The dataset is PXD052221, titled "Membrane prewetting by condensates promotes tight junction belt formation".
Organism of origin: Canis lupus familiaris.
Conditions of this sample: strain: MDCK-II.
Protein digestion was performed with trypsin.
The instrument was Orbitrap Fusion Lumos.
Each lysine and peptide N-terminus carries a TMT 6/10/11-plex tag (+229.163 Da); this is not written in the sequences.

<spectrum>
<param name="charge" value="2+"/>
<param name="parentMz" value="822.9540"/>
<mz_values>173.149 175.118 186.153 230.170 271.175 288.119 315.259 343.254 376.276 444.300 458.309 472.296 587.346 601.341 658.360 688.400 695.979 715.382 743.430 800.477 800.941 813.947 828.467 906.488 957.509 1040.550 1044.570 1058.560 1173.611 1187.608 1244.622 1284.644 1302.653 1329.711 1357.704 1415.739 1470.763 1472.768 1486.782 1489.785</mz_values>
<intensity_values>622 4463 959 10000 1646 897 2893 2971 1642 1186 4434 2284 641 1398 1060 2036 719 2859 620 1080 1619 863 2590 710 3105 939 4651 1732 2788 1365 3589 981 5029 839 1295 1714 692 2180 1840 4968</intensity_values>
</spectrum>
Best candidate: IEEGGLETEGLLR
Chance of being right: 0.99
Mass error: +0.1 ppm; Protein: Rho GTPase-activating protein 18 (ARHGAP18, A0A8C0PTZ3); Protein positions: 352-364; Taxon: Canis lupus; Neutral mass: 1643.893 Da
Peak annotations:
175.118	y1
230.170	tag ion
271.175	y2-NH3
288.119	int TEG
315.259	a1
343.254	b1
444.300	a2
458.309	y4
472.296	b2
587.346	y5
601.341	b3
658.360	b4
688.400	y6
715.382	b5
800.477	a6
813.947	p-H2O++
828.467	b6
957.509	b7
1040.550	b8-H2O
1044.570	y10
1058.560	b8
1173.611	y11
1187.608	b9
1244.622	b10
1284.644	y12-H2O
1302.653	y12
1329.711	a11
1357.704	b11